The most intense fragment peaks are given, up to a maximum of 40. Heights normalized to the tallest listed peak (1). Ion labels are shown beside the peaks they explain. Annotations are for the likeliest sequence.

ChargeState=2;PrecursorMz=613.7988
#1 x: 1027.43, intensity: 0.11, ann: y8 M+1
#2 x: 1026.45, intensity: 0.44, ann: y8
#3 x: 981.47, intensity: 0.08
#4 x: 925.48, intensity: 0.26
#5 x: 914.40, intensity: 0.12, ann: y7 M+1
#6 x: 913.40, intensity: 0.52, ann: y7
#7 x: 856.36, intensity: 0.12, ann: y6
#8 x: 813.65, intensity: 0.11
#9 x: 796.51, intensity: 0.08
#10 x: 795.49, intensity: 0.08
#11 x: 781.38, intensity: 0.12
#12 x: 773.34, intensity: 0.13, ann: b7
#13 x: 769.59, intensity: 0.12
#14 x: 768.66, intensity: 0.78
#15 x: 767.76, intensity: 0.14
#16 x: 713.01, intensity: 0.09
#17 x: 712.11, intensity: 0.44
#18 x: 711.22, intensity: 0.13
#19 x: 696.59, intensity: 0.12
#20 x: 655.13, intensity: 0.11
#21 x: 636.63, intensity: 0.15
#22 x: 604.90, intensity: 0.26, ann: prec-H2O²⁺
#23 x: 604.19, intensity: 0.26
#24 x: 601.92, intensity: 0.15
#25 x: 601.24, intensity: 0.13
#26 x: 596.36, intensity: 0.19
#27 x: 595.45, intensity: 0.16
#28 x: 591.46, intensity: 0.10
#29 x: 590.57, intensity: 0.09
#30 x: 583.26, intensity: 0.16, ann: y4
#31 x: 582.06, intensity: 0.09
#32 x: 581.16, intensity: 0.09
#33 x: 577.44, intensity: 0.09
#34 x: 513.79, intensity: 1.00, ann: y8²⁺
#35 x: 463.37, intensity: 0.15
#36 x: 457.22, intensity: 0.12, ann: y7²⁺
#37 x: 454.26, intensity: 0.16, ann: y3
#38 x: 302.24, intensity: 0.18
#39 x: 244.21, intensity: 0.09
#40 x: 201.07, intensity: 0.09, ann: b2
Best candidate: SILGC(cam)LEFC(cam)K
Probability: 99%
Molecular formula: C53H87N13O16S2 | Monoisotopic mass: 1225.5835 Da | Error: -0.4 ppm | Explained intensity: 41% | Backbone bonds with an ion: 5 of 9 | Neutral mass: 1225.583 Da

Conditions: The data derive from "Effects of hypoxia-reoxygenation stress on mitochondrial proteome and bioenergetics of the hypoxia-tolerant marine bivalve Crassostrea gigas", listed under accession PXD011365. Organism: Magallana gigas. Conditions of this sample: material: gill mitochondria; extract: phosphoprotein-enriched mitochondrial proteins. Peptides were generated by digestion with trypsin. Expect fragment mass errors of up to 0.5 m/z.